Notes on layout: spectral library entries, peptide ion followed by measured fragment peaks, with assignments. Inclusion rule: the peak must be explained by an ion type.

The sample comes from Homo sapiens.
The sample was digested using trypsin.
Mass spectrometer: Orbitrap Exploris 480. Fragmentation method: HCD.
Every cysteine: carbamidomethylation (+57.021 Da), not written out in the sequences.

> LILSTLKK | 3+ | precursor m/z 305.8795
129.102 100 = y1-H2O
130.086 27 = y1-NH3
147.113 40 = y1
199.181 87 = a2
227.176 17 = b2
257.198 6 = y2-H2O
275.208 21 = y2
345.232 15 = y6++
388.292 10 = y3
489.340 24 = y4
558.363 8 = y5-H2O
576.373 96 = y5
689.457 32 = y6
Estimated confidence: 99%

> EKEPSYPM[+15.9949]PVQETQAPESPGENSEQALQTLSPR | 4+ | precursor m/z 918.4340
255.146 14 = y2-NH3
258.109 7 = QE internal
272.172 57 = y2
284.125 15 = PGE internal
296.125 7 = EPS-H2O internal
314.135 26 = EPS internal
325.187 12 = PVQ internal
342.200 7 = y6-H2O++
359.204 100 = y3
369.177 7 = b3-H2O
387.188 16 = b3
398.167 16 = PGEN internal
441.216 9 = PM[+15.9949]PV internal
472.289 33 = y4
485.199 10 = PGENS internal
573.336 75 = y5
684.373 11 = y6-NH3
698.318 11 = PM[+15.9949]PVQE internal
701.395 95 = y6
716.327 25 = b12++
734.336 26 = b6
813.908 10 = y15++
814.481 76 = y7
857.398 8 = b15-H2O++
866.399 18 = b15++
885.516 67 = y8
960.416 14 = b8-H2O
970.472 8 = y18++
978.424 25 = b8
996.551 11 = y9-NH3
1013.575 53 = y9
1022.965 7 = b18++
1142.622 17 = y10
1156.529 8 = b10-H2O
1174.547 12 = b10
1229.653 10 = y11
1660.761 7 = b14
1667.787 9 = b15-CH4SO
1713.786 9 = b15-H2O
1714.786 11 = b15-H2O isotope
1731.792 22 = b15
Estimated confidence: 99%

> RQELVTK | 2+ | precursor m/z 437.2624
101.107 4 = imm K
112.087 1 = imm R-NH3
129.102 61 = y1-H2O
130.086 34 = y1-NH3
147.113 55 = y1
173.129 2 = VT-CO internal
201.124 2 = VT internal
230.150 16 = y2-H2O
231.135 3 = y2-NH3
248.161 61 = y2
264.151 2 = b4++
285.167 3 = b2
347.228 2 = y3
364.209 7 = b6++
371.193 2 = QEL internal
386.215 3 = a3
397.183 2 = b3-NH3
414.210 31 = b3
428.256 11 = parent-H2O++
460.314 2 = y4
499.298 7 = a4
510.267 4 = b4-NH3
527.294 66 = b4
598.368 46 = a5
609.337 4 = b5-NH3
626.363 100 = b5
699.415 19 = a6
709.400 15 = b6-H2O
717.415 2 = y6
727.410 40 = b6
Estimated confidence: 99%